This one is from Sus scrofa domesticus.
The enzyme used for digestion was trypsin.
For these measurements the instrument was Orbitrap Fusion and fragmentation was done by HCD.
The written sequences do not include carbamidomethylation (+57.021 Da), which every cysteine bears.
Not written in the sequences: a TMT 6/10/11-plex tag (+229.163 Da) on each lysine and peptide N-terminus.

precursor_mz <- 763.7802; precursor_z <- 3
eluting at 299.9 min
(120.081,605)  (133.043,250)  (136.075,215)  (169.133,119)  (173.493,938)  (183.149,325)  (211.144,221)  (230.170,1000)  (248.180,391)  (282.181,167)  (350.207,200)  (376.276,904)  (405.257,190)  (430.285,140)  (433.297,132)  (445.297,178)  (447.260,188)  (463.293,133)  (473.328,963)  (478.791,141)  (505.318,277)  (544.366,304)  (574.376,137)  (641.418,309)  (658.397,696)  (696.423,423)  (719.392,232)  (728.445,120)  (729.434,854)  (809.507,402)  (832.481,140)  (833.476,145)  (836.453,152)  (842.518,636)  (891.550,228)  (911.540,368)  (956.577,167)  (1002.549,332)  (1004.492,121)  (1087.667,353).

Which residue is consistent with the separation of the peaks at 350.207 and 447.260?
The spacing of 97.053 matches proline (P), whose residue mass is 97.053.

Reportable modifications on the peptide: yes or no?
The answer is no.

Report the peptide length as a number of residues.
It contains 17 residues.

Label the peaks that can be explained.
[(120.081, "immonium F"), (133.043, "immonium C(cam)"), (230.170, "intact tag"), (282.181, "internal PLA"), (350.207, "y3"), (430.285, "b2"), (447.260, "y4"), (544.366, "internal VSK"), (641.418, "internal PVSK"), (658.397, "b4"), (729.434, "b5"), (842.518, "b6"), (891.550, "y6"), (1002.549, "b7"), (1087.667, "y8")]

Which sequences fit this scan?
SLLDALCISPVSKPLAF, firm

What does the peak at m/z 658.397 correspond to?
That's b4 at m/z 658.397, in other words the first 4 residues (SLLD), charge 1+.

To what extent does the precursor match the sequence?
The theoretical value, m/z 763.7813, yields a relative error of -1.4 ppm.